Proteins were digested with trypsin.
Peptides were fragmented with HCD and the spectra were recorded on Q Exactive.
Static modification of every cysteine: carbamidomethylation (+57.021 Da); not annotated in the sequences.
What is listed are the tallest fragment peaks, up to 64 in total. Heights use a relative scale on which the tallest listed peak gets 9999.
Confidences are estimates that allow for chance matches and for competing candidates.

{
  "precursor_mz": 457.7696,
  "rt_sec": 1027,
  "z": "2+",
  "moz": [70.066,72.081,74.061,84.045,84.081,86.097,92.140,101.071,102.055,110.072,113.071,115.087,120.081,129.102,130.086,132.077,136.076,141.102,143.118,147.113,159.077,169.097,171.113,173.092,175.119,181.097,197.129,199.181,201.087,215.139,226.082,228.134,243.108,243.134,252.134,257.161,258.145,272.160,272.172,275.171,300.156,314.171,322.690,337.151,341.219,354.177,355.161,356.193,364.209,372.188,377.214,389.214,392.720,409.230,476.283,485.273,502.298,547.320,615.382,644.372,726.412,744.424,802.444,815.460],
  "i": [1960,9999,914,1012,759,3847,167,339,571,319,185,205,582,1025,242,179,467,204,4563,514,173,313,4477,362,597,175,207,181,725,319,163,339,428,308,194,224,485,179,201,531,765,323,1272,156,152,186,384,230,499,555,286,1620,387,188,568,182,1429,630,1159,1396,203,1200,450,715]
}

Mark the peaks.
147.113 = y1 +K | 275.171 = y2 +Q | 389.214 = y3 +N | 502.298 = y4 +I | 615.382 = y5 +I | 744.424 = y6 +E | 815.460 = y7 +A | 171.113 = b2 +VA | 300.156 = b3 +E | 129.102 = y1-H2O | 130.086 = y1-NH3 | 257.161 = y2-H2O | 258.145 = y2-NH3 | 372.188 = y3-NH3 | 485.273 = y4-NH3 | 726.412 = y6-H2O | 143.118 = a2 | 272.160 = a3 | 173.092 = int. AE-CO | 201.087 = int. AE | 215.139 = int. EI-CO | 228.134 = int. IN | 243.108 = int. NQ | 243.134 = int. EI | 314.171 = int. AEI | 341.219 = int. IIN | 356.193 = int. INQ | 72.081 = Imm-V | 84.045 = Imm-E-H2O | 84.081 = Imm-K-NH3 | 86.097 = Imm-L/I | 101.071 = Imm-Q | 102.055 = Imm-E

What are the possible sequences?
- VAEIINQK: high
Apparently also in the isolation window: IGTPAVTTR (2+, m/z 458.27): 175.119 = y1 | 377.214 = y3 | 476.283 = y4 | 547.320 = y5 | 644.372 = y6 | 802.444 = y8